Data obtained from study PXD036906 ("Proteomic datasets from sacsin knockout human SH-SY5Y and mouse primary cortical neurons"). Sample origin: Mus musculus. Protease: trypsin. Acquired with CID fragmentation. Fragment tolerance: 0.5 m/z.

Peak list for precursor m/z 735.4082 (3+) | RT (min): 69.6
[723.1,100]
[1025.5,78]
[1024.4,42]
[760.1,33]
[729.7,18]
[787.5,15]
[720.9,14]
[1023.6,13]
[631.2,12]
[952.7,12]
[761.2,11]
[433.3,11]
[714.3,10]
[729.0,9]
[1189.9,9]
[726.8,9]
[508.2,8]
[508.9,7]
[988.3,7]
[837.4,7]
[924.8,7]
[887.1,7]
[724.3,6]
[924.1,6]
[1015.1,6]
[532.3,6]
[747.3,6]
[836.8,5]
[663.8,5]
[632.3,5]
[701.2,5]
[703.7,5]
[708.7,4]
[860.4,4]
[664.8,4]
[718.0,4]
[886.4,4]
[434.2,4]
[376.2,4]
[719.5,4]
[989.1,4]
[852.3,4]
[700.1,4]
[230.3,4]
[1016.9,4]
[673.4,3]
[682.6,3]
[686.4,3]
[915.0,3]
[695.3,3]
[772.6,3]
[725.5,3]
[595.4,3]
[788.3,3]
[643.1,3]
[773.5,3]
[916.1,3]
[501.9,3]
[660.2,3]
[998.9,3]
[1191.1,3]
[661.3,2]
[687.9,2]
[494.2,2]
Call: [+229.1629]-AGGSEEVRPTMLSQVGK[+229.1629]
Est. probability: 0.99
Modified residues: a TMT 6/10/11-plex tag on the N-terminus and a TMT 6/10/11-plex tag on K17; Formula: C88[13C]8H164N24[15N]2O30S; Calculated mass: 2203.2036 Da; Mass error: -0.4 ppm; Source protein: Microtubule cross-linking factor 2 (Mtcl2, E1U8D0); Position in protein: 1574-1590
Assigned peaks: 376.2 is y1+, 433.3 is y2+, 434.2 is y2+ M+1, 508.2 is b8++, 532.3 is y3+, 595.4 is y9++, 631.2 is b5+, 632.3 is b5+ M+1, 714.3 is y11-H2O++ or y11-NH3++, 720.9 is b12-NH3++ or b12-H2O++, 723.1 is y11++, 747.3 is y5+, 760.1 is b6+, 761.2 is b6+ M+1, 787.5 is y12++, 860.4 is y6+, 924.1 is y15++, 952.7 is y16++, 1189.9 is y9+, 1191.1 is y9+ M+1